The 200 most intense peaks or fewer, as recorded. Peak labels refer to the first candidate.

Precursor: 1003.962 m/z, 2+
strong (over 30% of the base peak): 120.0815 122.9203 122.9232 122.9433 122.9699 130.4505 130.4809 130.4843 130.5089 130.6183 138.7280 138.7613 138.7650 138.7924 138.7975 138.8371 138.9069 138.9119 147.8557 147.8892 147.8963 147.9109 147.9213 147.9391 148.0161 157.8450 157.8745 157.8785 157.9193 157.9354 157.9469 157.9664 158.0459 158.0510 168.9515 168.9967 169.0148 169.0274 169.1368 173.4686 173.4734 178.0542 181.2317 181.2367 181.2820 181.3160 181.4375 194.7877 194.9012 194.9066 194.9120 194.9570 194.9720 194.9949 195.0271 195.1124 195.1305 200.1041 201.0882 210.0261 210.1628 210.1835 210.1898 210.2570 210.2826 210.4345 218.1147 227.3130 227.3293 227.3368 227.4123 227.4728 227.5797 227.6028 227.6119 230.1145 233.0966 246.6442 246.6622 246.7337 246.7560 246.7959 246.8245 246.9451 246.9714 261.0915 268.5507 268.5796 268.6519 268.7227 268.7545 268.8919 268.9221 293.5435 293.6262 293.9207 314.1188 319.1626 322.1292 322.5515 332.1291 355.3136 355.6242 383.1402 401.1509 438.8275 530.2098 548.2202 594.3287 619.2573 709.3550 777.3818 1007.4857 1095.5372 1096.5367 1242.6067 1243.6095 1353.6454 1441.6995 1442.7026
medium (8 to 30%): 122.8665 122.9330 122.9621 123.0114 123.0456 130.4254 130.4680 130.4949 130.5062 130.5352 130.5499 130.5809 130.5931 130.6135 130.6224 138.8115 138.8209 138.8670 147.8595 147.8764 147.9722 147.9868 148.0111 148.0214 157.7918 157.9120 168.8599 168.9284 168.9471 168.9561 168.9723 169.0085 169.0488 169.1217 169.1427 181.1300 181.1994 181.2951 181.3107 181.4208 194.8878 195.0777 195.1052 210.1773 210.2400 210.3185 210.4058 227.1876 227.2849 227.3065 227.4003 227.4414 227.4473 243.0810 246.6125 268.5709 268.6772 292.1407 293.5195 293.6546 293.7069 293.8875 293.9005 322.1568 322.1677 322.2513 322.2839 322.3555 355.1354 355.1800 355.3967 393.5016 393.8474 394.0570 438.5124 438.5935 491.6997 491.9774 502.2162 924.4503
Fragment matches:
  218.1147 y2 +QA
  319.1626 y3 +T
  594.3287 y5 +KF
  709.3550 y6 +D
  1095.5372 y10
  1242.6067 y11 +F
  1441.6995 y13 +AQ
  261.0915 b2 +EM
  332.1291 b3 +A
  200.1041 y2-H2O
  201.0882 y2-NH3
  1353.6454 y12-NH3
  243.0810 b2-H2O
  314.1188 b3-H2O
  401.1509 b4-H2O
  548.2202 b5-H2O
  619.2573 b6-H2O
  233.0966 a2
  120.0815 Imm-F
  1096.5367 y10 M+1
  1243.6095 y11 M+1
  1442.7026 y13 M+1
First choice: EMASFAQFGSELDKFTQA (confident, 99%)
Elemental formula: C89H131N21O30S
Calculated mass: 2005.9091 Da
Matched intensity: 16%
Cleavages seen: 9 of 17
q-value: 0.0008
Protein: ATP synthase subunit alpha (atpA, Q1Q3H2)
Position in protein: 391-408
Taxon: Kuenenia stuttgartiensis
Termini: one end was not made by the enzyme
Order taken from the database: E1-M2, S4-F5, A6-Q7, G9-L12, K14-F15, Q17-A18

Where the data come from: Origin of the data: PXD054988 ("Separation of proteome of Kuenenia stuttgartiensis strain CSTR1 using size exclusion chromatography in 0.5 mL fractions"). Species of origin: Candidatus Kuenenia stuttgartensis. Sample conditions: run type: fraction series; strain: CSTR1; material: cell extract; extract: size exclusion fraction F4 (0.5 mL); fraction: F4. The protease used was trypsin. Instrument = Orbitrap Fusion; fragmentation = HCD.